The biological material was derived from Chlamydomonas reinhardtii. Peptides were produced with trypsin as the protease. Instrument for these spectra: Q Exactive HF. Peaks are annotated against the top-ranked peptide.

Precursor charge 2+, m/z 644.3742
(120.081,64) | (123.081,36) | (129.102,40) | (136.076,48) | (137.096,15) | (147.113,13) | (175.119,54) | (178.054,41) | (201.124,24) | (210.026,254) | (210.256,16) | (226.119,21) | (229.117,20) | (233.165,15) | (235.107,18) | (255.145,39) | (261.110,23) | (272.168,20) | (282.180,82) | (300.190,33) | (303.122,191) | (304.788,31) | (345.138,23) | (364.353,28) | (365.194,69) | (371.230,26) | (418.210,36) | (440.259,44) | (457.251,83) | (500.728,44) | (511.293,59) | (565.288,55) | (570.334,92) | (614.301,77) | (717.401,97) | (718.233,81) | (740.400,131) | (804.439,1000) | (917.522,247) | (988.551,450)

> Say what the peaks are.
175.119 y1 | 272.168 y2 | 457.251 y4 | 570.334 y5 | 717.401 y6 | 804.439 y7 | 917.522 y8 | 988.551 y9 | 201.124 b2 | 300.190 b3 | 371.230 b4 | 255.145 y2-NH3 | 282.180 b3-H2O | 226.119 internal QP | 235.107 internal SF | 120.081 imm F

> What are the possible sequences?
LSVAISFIGQPR
Match confidence: 99%
Lower-ranked matches: none close

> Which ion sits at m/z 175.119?
The ion at m/z 175.119 is y1, corresponding to the last residue (R), charge 1+.

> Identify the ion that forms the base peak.
At m/z 804.439: y7, corresponding to the last 7 residues (SFIGQPR), charge 1+.

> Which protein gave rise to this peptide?
ABC transporter domain-containing protein (CHLRE_14g618400v5, A0A2K3CXR7), residues 860 to 871.

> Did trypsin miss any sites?
No missed sites.